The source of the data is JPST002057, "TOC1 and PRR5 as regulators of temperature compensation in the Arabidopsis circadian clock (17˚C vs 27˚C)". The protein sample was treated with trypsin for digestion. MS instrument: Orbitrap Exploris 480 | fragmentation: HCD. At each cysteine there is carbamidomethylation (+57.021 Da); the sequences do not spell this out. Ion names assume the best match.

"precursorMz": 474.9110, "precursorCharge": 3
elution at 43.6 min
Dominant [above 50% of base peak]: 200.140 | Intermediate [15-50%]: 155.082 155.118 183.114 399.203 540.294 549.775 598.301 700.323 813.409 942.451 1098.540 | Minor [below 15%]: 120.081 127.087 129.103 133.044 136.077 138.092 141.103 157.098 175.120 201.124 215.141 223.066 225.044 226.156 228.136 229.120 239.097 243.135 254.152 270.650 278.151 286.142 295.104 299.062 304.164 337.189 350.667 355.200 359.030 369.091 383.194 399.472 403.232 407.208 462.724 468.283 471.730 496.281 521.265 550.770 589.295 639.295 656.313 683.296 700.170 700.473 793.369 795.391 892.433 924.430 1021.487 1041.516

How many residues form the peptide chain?
A total of 12 residues.

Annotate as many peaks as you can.
127.09: int PG-CO, 129.10: int GV-CO, 133.04: imm C(cam), 155.08: int PG, 157.10: int GV, 175.12: y1, 200.14: a2, 201.12: int VE-CO, 215.14: int EL-CO, 228.14: b2, 229.12: int VE, 243.14: int EL, 254.15: int PGV, 270.65: y4 2+, 286.14: int GVE, 304.16: y2, 350.67: y5 2+, 383.19: int PGVE, 399.20: y10 3+, 403.23: y3, 407.21: y6 2+, 462.72: y7-H2O 2+, 471.73: y7 2+, 496.28: int PGVEL, 521.27: y8 2+, 540.29: y4, 549.78: y9 2+, 589.30: y10-H2O 2+, 598.30: y10 2+, 656.31: int PGVELC, 683.30: y5-NH3, 700.32: y5, 795.39: y6-H2O, 813.41: y6, 942.45: y7, 1041.52: y8, 1098.54: y9

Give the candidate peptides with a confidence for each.
1) NLPGVELCHVER (confidence 99%)